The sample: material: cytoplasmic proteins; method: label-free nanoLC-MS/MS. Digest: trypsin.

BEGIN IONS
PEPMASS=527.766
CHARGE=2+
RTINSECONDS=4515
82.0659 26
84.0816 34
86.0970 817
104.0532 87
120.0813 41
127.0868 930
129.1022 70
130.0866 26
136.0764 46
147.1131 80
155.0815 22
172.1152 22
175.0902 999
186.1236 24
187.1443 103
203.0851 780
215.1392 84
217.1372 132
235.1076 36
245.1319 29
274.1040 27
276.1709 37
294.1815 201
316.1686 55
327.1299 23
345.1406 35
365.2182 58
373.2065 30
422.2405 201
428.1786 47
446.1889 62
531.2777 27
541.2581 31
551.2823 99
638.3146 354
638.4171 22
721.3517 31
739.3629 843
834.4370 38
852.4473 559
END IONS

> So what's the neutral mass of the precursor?
The m/z less the proton mass (1.00728), all multiplied by 2, is 1053.517 Da.

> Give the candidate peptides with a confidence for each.
AMITSEGAFK (prob. 99%)

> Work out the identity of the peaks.
147.1131: y1+ | 294.1815: y2+ | 365.2182: y3+ | 422.2405: y4+ | 551.2823: y5+ | 638.3146: y6+ | 739.3629: y7+ | 852.4473: y8+ | 203.0851: b2+ | 316.1686: b3+ | 129.1022: y1-H2O+ | 130.0866: y1-NH3+ | 276.1709: y2-H2O+ | 721.3517: y7-H2O+ | 834.4370: y8-H2O+ | 175.0902: a2+ | 187.1443: internal IT-CO | 215.1392: internal IT | 217.1372: internal MI-CO | 245.1319: internal MI | 274.1040: internal SEG | 345.1406: internal SEGA | 84.0816: imm K-NH3 | 86.0970: imm L/I | 104.0532: imm M | 120.0813: imm F

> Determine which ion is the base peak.
You are looking at a2+ at m/z 175.0902, which corresponds to the first 2 residues (AM), charge 1+, minus CO.

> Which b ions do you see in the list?
b2 and b3.

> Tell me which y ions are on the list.
y1, y2, y3, y4, y5, y6, y7 and y8.